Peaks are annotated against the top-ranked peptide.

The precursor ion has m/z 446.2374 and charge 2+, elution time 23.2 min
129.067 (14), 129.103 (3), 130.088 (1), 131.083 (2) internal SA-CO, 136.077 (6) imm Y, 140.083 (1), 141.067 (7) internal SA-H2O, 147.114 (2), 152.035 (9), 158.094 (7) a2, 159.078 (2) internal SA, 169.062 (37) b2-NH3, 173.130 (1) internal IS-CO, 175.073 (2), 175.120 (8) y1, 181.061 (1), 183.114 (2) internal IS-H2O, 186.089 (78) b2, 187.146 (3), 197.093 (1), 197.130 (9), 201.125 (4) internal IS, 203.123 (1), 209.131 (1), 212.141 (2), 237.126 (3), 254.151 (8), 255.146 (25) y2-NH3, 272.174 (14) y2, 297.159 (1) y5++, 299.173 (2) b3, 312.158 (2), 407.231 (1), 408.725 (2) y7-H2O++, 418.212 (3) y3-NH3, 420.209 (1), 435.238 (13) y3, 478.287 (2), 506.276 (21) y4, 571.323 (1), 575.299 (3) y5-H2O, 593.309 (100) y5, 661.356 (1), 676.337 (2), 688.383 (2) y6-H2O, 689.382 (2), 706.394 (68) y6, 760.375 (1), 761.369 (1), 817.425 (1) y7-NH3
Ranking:
- GQISAYPR - 0.99
Modified residues: none; Monoisotopic mass: 890.4610 Da; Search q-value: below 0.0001; Protein's organism: Trichoplusia ni

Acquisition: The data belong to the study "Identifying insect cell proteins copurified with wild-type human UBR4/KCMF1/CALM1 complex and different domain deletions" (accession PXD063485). The sample was taken from Trichoplusia ni. The sample: strain: High Five cells; material: purified recombinant human UBR4/KCMF1/CALM1 complex with copurified insect proteins; extract: HisTrap affinity and size-exclusion purification. Peptides were produced with trypsin as the protease. Fragmentation was carried out by HCD, with Orbitrap Exploris 480 as the instrument.